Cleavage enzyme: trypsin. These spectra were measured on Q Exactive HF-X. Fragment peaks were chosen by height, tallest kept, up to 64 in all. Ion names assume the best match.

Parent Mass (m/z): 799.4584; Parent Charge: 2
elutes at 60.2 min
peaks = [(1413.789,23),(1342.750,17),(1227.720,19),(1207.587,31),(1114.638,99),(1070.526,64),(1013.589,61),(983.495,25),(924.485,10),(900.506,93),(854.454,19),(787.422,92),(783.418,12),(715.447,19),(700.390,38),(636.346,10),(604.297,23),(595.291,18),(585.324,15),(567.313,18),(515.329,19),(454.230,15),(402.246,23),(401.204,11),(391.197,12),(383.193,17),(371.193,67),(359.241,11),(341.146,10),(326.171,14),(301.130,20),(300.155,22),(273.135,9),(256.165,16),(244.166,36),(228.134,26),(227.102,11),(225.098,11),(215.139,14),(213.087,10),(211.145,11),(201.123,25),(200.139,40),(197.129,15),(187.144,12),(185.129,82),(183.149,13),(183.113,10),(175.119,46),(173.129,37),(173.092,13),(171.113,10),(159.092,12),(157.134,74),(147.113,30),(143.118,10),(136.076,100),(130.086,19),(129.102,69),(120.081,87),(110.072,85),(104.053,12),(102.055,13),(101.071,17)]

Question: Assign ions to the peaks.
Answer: 110.07 [Imm-H], 120.08 [Imm-F], 157.13 [a2], 173.13 [int(LS-CO)], 175.12 [y1], 183.11 [int(LS-H2O)], 185.13 [b2], 187.14 [int(IT-CO)], 197.13 [int(IT-H2O)], 201.12 [int(LS)], 215.14 [int(IT)], 256.17 [b3], 300.16 [int(IAD)], 359.24 [y3], 371.19 [b4], 401.20 [int(ADIT)], 567.31 [b6-H2O], 585.32 [b6], 700.39 [y6], 787.42 [y7], 900.51 [y8], 1013.59 [y9], 1114.64 [y10], 1227.72 [y11], 1342.75 [y12], 1413.79 [y13]

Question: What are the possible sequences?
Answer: AIADITLLSGFHALR
Reliability: very strong, 99%